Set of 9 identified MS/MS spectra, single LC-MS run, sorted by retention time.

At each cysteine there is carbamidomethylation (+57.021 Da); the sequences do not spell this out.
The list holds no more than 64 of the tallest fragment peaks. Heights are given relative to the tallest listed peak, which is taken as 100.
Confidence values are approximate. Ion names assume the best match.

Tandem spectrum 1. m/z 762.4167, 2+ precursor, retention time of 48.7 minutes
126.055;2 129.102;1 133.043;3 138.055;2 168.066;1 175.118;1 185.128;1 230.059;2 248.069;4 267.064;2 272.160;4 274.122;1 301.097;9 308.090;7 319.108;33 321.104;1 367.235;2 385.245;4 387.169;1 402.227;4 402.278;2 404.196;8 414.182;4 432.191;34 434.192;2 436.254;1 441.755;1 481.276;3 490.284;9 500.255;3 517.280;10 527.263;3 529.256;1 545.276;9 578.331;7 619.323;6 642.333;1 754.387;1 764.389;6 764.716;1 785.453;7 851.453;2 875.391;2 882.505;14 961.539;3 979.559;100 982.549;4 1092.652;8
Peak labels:
m/z 785.453: y8
m/z 882.505: y9
m/z 441.755: y9++
m/z 979.559: y10
m/z 490.284: y10++
m/z 1092.652: y11
m/z 248.069: b2
m/z 319.108: b3
m/z 432.191: b4
m/z 545.276: b5
m/z 642.333: b6
m/z 129.102: y1-H2O
m/z 961.539: y10-H2O
m/z 481.276: y10-H2O++
m/z 230.059: b2-H2O
m/z 301.097: b3-H2O
m/z 414.182: b4-H2O
m/z 527.263: b5-H2O
m/z 133.043: a1
m/z 404.196: a4
m/z 517.280: a5
m/z 185.128: internal AL
m/z 272.160: internal SAL
m/z 385.245: internal SALL
m/z 578.331: internal PPPGTK
Proposed peptide: CSALLPPPGTKPTGK (prob. 99%)
Theoretical neutral mass: 1522.8177 Da
Precursor mass error: +0.7 ppm
Bond coverage: 6 of 14
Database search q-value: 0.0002

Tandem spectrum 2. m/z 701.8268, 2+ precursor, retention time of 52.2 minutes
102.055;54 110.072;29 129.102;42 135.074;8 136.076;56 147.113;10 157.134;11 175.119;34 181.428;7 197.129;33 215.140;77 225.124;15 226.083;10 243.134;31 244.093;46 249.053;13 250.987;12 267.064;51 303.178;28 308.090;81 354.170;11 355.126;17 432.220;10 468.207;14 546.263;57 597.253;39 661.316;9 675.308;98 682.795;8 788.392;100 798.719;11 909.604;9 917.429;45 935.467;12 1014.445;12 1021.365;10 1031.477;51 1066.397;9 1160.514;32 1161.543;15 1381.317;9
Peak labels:
m/z 175.119: y1
m/z 303.178: y2
m/z 432.220: y3
m/z 546.263: y4
m/z 675.308: y5
m/z 788.392: y6
m/z 917.429: y7
m/z 1031.477: y8
m/z 1160.514: y9
m/z 243.134: b2
m/z 1014.445: y8-NH3
m/z 225.124: b2-H2O
m/z 354.170: b3-H2O
m/z 468.207: b4-H2O
m/z 597.253: b5-H2O
m/z 102.055: a1
m/z 215.140: a2
m/z 226.083: internal EN-H2O
m/z 244.093: internal EN
Proposed peptide: ELENELENEQR (prob. 99%)
Theoretical neutral mass: 1401.6372 Da
Precursor mass error: +1.3 ppm
Bond coverage: 9 of 10
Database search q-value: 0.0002

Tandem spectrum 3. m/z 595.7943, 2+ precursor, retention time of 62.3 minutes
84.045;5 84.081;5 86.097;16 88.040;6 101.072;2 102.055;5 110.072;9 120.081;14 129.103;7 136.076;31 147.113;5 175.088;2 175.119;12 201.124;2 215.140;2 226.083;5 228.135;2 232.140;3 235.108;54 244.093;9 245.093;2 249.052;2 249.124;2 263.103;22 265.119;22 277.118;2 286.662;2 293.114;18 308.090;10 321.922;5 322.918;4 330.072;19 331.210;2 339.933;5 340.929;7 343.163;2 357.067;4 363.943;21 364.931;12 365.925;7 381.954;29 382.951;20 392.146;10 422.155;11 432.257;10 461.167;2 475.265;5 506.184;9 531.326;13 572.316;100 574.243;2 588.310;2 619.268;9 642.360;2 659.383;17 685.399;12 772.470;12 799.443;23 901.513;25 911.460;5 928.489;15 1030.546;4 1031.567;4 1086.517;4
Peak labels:
m/z 175.119: y1
m/z 475.265: y4
m/z 572.316: y5
m/z 286.662: y5++
m/z 685.399: y6
m/z 799.443: y7
m/z 928.489: y8
m/z 263.103: b2
m/z 392.146: b3
m/z 506.184: b4
m/z 619.268: b5
m/z 911.460: y8-NH3
m/z 245.093: b2-H2O
m/z 88.040: a1
m/z 235.108: a2
m/z 226.083: internal EN-H2O
m/z 228.135: internal NL
m/z 244.093: internal EN
m/z 249.124: internal FE-CO
m/z 277.118: internal FE
m/z 84.045: imm. E-H2O
m/z 86.097: imm. L/I
m/z 102.055: imm. E
m/z 120.081: imm. F
Proposed peptide: DFENLPSNVR (prob. 99%)
Theoretical neutral mass: 1189.5728 Da
Precursor mass error: +1.1 ppm
Bond coverage: 6 of 9
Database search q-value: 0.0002

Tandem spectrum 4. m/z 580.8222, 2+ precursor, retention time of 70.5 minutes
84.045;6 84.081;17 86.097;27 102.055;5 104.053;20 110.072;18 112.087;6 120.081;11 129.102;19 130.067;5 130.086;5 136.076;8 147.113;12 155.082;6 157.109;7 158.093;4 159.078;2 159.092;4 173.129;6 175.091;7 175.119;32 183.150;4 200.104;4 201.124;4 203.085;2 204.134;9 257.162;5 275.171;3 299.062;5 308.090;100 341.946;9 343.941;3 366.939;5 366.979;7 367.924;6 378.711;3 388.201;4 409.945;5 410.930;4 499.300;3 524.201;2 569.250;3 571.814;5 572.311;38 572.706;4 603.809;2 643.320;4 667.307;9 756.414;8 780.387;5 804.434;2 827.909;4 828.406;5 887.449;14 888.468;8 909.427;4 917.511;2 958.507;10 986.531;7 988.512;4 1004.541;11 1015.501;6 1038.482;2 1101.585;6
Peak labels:
m/z 175.119: y1
m/z 917.511: y8
m/z 1004.541: y9
m/z 499.300: b5
m/z 756.414: b7
m/z 378.711: b7++
m/z 887.449: b8
m/z 986.531: b9
m/z 157.109: y1-H2O
m/z 158.093: y1-NH3
m/z 257.162: y2-NH3
m/z 388.201: y3-NH3
m/z 571.814: precursor-H2O++
m/z 572.311: precursor-NH3++
m/z 86.097: imm. L/I
m/z 104.053: imm. M
m/z 112.087: imm. R-NH3
m/z 159.092: imm. W
Proposed peptide: RSAALWAMVR (prob. 99%)
Theoretical neutral mass: 1159.6284 Da
Precursor mass error: +1.2 ppm
Bond coverage: 6 of 9
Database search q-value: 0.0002

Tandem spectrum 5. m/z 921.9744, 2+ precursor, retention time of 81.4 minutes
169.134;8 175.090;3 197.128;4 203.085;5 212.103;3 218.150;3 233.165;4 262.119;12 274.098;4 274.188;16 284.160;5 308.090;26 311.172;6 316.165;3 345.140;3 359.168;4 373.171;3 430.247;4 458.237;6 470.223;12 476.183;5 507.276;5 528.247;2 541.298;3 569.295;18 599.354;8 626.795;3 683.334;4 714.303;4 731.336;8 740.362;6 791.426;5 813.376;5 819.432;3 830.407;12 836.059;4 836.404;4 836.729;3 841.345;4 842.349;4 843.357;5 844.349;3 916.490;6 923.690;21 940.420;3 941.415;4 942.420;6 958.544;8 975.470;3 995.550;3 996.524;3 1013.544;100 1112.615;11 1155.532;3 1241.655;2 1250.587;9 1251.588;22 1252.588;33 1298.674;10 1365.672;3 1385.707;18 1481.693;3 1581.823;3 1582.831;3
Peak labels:
m/z 274.188: y2
m/z 599.354: y5
m/z 819.432: y7
m/z 916.490: y8
m/z 1013.544: y9
m/z 507.276: y9++
m/z 1112.615: y10
m/z 1241.655: y11
m/z 1298.674: y12
m/z 1385.707: y13
m/z 1581.823: y15
m/z 791.426: y15++
m/z 262.119: b2
m/z 359.168: b3
m/z 458.237: b4
m/z 731.336: b7
m/z 830.407: b8
m/z 996.524: y9-NH3
m/z 528.247: b5-NH3
m/z 714.303: b7-NH3
m/z 813.376: b8-NH3
m/z 430.247: a4
m/z 169.134: internal PV-CO
m/z 197.128: internal PV
m/z 212.103: internal NP
m/z 284.160: internal PVS
m/z 311.172: internal NPV
m/z 373.171: internal VSGE
m/z 470.223: internal PVSGE
m/z 569.295: internal PVSGEV
m/z 1582.831: y15 13C
Proposed peptide: FNPVSGEVPPGYPLDVR (prob. 99%)
Theoretical neutral mass: 1841.9312 Da
Precursor mass error: +1.7 ppm
Bond coverage: 11 of 16
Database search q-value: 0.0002

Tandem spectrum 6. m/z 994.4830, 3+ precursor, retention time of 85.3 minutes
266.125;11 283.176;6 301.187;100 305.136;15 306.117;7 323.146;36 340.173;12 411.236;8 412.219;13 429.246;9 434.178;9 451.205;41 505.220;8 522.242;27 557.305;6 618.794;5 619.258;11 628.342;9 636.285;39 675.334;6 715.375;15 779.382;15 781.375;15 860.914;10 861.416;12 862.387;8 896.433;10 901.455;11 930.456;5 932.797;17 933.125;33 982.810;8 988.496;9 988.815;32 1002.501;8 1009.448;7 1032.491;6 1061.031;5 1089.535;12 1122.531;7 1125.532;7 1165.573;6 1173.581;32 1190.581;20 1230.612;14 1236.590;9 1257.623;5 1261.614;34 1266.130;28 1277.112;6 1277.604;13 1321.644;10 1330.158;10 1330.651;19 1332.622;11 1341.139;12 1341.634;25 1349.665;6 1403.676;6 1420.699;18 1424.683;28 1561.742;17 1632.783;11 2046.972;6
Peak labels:
m/z 301.187: y3
m/z 429.246: y4
m/z 557.305: y5
m/z 628.342: y6
m/z 715.375: y7
m/z 901.455: y8
m/z 1002.501: y9
m/z 1089.535: y10
m/z 1190.581: y11
m/z 1261.614: y12
m/z 1424.683: y13
m/z 1561.742: y14
m/z 781.375: y14++
m/z 1632.783: y15
m/z 930.456: y17++
m/z 1173.581: y21++
m/z 1230.612: y22++
m/z 1266.130: y23++
m/z 1330.158: y24++
m/z 323.146: b3
m/z 451.205: b4
m/z 522.242: b5
m/z 636.285: b6
m/z 862.387: b8
m/z 1009.448: b9
m/z 1122.531: b10
m/z 618.794: b11++
m/z 1349.665: b12
m/z 675.334: b12++
m/z 1420.699: b13
m/z 779.382: b14++
m/z 860.914: b15++
m/z 896.433: b16++
m/z 1277.112: b23++
m/z 1341.139: b24++
m/z 283.176: y3-H2O
m/z 411.236: y4-H2O
m/z 412.219: y4-NH3
m/z 1321.644: y24-NH3++
m/z 305.136: b3-H2O
m/z 306.117: b3-NH3
m/z 434.178: b4-NH3
m/z 619.258: b6-NH3
m/z 1403.676: b13-NH3
m/z 1032.491: b19-NH3++
m/z 1125.532: b20-NH3++
m/z 988.815: precursor-NH3+++
m/z 266.125: internal HQ
m/z 861.416: b15++ 13C
m/z 1277.604: b23++ 13C
m/z 1330.651: y24++ 13C
m/z 1341.634: b24++ 13C
Proposed peptide: ANHQANPEFLNLAHYATSTWSAQQPGK (prob. 99%)
Theoretical neutral mass: 2980.4216 Da
Precursor mass error: +1.9 ppm
Bond coverage: 21 of 26
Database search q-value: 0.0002

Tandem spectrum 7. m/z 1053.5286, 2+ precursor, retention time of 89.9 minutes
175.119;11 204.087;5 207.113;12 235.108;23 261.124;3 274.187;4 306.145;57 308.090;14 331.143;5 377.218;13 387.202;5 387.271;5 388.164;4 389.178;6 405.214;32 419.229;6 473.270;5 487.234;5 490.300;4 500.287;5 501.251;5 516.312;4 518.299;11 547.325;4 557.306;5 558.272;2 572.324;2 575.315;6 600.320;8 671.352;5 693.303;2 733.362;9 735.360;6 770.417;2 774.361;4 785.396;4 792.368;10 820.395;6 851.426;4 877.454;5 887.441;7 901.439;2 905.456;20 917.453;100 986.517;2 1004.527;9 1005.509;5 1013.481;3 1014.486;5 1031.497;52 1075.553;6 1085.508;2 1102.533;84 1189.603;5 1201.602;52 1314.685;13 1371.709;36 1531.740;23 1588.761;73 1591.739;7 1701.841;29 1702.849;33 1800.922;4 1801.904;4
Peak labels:
m/z 175.119: y1
m/z 274.187: y2
m/z 387.271: y3
m/z 516.312: y4
m/z 733.362: y6
m/z 820.395: y7
m/z 917.453: y8
m/z 1031.497: y9
m/z 1102.533: y10
m/z 1201.602: y11
m/z 1314.685: y12
m/z 1371.709: y13
m/z 1531.740: y14
m/z 1588.761: y15
m/z 1701.841: y16
m/z 851.426: y16++
m/z 1800.922: y17
m/z 235.108: b2
m/z 306.145: b3
m/z 405.214: b4
m/z 518.299: b5
m/z 575.315: b6
m/z 792.368: b8
m/z 905.456: b9
m/z 1004.527: b10
m/z 1075.553: b11
m/z 1189.603: b12
m/z 1013.481: y9-H2O
m/z 1085.508: y10-NH3
m/z 387.202: b4-H2O
m/z 500.287: b5-H2O
m/z 557.306: b6-H2O
m/z 774.361: b8-H2O
m/z 887.441: b9-H2O
m/z 986.517: b10-H2O
m/z 207.113: a2
m/z 377.218: a4
m/z 490.300: a5
m/z 547.325: a6
m/z 331.143: internal LGC
m/z 388.164: internal LGCG
m/z 1702.849: y16 13C
Proposed peptide: SFAVLGCGLVANPSGCELVR (prob. 99%)
Theoretical neutral mass: 2105.0398 Da
Precursor mass error: +1.4 ppm
Bond coverage: 17 of 19
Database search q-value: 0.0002

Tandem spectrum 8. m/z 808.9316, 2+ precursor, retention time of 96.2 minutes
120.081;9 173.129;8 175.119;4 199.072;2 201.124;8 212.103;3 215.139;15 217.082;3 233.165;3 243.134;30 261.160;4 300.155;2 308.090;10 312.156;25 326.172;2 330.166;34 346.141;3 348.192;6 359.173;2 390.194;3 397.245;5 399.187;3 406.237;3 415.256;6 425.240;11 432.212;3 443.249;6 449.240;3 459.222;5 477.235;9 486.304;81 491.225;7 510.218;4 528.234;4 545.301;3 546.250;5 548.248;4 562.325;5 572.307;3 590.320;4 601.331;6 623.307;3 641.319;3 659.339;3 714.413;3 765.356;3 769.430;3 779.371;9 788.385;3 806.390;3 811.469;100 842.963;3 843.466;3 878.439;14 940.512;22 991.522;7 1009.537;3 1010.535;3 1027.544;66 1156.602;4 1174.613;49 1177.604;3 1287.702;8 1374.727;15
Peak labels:
m/z 175.119: y1
m/z 486.304: y4
m/z 601.331: y5
m/z 714.413: y6
m/z 811.469: y7
m/z 406.237: y7++
m/z 940.512: y8
m/z 1027.544: y9
m/z 1174.613: y10
m/z 1287.702: y11
m/z 1374.727: y12
m/z 243.134: b2
m/z 330.166: b3
m/z 443.249: b4
m/z 590.320: b5
m/z 806.390: b7
m/z 1009.537: y9-H2O
m/z 1156.602: y10-H2O
m/z 312.156: b3-H2O
m/z 425.240: b4-H2O
m/z 572.307: b5-H2O
m/z 659.339: b6-H2O
m/z 788.385: b7-H2O
m/z 215.139: a2
m/z 415.256: a4
m/z 562.325: a5
m/z 173.129: internal SL-CO
m/z 199.072: internal ES-H2O
m/z 201.124: internal SL
m/z 217.082: internal ES
m/z 233.165: internal LF-CO
m/z 261.160: internal LF
m/z 326.172: internal PLD
m/z 348.192: internal SLF
m/z 477.235: internal ESLF
m/z 120.081: imm. F
m/z 1010.535: y9-H2O 13C
Proposed peptide: IESLFSEPLDPLTR (prob. 99%)
Theoretical neutral mass: 1615.8457 Da
Precursor mass error: +1.8 ppm
Bond coverage: 10 of 13
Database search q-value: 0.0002

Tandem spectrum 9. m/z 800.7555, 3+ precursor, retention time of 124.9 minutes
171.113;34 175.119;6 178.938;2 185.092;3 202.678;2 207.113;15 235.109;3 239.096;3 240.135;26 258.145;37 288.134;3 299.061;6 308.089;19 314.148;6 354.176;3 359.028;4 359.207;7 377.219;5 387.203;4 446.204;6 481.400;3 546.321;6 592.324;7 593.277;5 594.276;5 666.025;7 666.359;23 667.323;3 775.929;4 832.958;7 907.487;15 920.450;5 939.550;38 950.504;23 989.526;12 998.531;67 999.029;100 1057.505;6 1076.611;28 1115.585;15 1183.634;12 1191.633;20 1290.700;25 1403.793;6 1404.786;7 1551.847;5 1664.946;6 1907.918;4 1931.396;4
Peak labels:
m/z 175.119: y1
m/z 939.550: y7
m/z 1076.611: y8
m/z 1191.633: y9
m/z 1290.700: y10
m/z 1403.793: y11
m/z 775.929: y12++
m/z 832.958: y13++
m/z 998.531: y16++
m/z 1115.585: y18++
m/z 171.113: b2
m/z 258.145: b3
m/z 989.526: y16-H2O++
m/z 240.135: b3-H2O
m/z 387.203: b4-H2O
m/z 185.092: internal PS
m/z 207.113: internal SF-CO
m/z 235.109: internal SF
m/z 446.204: internal PSFN
m/z 593.277: internal PSFNF
m/z 999.029: y16++ 13C
m/z 1404.786: y11 13C
Proposed peptide: VASFPSFNFIVDHPFLFFIR (prob. 99%)
Theoretical neutral mass: 2399.2467 Da
Precursor mass error: -0.8 ppm
Bond coverage: 11 of 19
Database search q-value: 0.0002

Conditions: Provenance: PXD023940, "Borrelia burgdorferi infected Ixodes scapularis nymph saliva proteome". Saliva collected into 2% pilocarpine-PBS; about 2 µg protein digested in-solution with trypsin in 2 M urea, reduced with TCEP, alkylated with iodoacetamide; nanoflow LC-MS/MS on a Q Exactive; spectral counting (NSAF). Recorded for this sample: organism: Ixodes scapularis; material: saliva. The peptides result from digestion with trypsin. Spectra from Q Exactive.